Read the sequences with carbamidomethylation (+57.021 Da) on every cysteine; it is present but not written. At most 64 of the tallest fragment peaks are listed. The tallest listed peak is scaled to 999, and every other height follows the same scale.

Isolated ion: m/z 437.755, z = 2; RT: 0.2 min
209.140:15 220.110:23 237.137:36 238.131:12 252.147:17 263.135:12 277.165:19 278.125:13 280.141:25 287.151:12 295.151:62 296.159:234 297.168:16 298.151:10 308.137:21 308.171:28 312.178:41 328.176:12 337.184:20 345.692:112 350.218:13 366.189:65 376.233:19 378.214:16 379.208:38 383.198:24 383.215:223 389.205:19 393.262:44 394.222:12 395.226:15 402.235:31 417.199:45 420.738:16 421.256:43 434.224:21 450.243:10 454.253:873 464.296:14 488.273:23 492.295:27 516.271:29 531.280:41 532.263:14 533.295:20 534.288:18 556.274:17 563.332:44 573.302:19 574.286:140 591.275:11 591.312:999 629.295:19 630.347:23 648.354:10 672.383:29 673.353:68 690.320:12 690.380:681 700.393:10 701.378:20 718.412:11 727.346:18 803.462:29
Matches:
1) AIVHAAHR | almost certain
Cleavages seen: 7 of 7
Fragment matches:
209.140 15 internal VH-CO
220.110 23 none
237.137 36 internal VH
238.131 12 none
252.147 17 none
263.135 12 none
277.165 19 none
278.125 13 none
280.141 25 internal HAA
287.151 12 none
295.151 62 y2-NH3
296.159 234 y5++
297.168 16 none
298.151 10 none
308.137 21 none
308.171 28 internal VHA
312.178 41 y2
328.176 12 none
337.184 20 y6-NH3++
345.692 112 y6++
350.218 13 internal IVH
366.189 65 y3-NH3
376.233 19 none
378.214 16 none
379.208 38 internal VHAA
383.198 24 none
383.215 223 y3
389.205 19 none
393.262 44 a4
394.222 12 none
395.226 15 none
402.235 31 y7++
417.199 45 internal HAAH
420.738 16 none
421.256 43 b4
434.224 21 none
450.243 10 none
454.253 873 y4
464.296 14 a5
488.273 23 none
492.295 27 b5
516.271 29 none
531.280 41 none
532.263 14 none
533.295 20 none
534.288 18 none
556.274 17 none
563.332 44 b6
573.302 19 none
574.286 140 y5-NH3
591.275 11 none
591.312 999 y5
629.295 19 none
630.347 23 none
648.354 10 none
672.383 29 none
673.353 68 y6-NH3
690.320 12 none
690.380 681 y6
700.393 10 b7
701.378 20 none
718.412 11 none
727.346 18 none
803.462 29 y7

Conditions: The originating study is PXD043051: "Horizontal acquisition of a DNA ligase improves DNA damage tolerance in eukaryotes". This one is from Adineta vaga. Experimental condition: material: whole animal soluble protein extract. Protease: trypsin. Instrument | timsTOF Pro.